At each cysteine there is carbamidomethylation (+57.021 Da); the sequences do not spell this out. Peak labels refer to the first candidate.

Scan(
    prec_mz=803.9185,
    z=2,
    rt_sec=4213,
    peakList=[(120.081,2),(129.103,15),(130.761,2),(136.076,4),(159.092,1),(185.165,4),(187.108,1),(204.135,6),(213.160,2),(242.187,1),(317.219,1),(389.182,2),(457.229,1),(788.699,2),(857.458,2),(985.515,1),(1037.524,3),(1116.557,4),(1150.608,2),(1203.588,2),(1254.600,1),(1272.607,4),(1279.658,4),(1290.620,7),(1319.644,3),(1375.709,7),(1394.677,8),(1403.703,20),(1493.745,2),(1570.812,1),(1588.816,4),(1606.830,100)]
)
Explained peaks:
y2+ 204.14
y3+ 317.22
y10+ 1037.52
y11+ 1150.61
y12+ 1279.66
y13+ 1394.68
y14+ 1493.75
b2+ 213.16
b4+ 457.23
b7+ 857.46
b9+ 985.52
b10+ 1116.56
b11+ 1203.59
b12+ 1290.62
b13+ 1403.70
y2-NH3+ 187.11
b12-H2O+ 1272.61
a2+ 185.17
a13+ 1375.71
prec+ 1606.83
First choice: LVDEIMRAGMSSLKG
Probability: 99%
Molecular formula: C67H119N19O22S2
Intensity explained: 82%
Cleavages seen: 11 of 14
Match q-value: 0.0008
Protein: T-complex protein 1 subunit zeta (CCT6A, P40227)
Residues: 517-531
Taxon: Homo sapiens
Neutral mass: 1605.822 Da

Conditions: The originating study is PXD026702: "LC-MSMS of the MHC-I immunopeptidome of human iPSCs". The biological source of the sample is Homo sapiens. Protease digestion: not performed. Spectra were acquired on Q Exactive HF.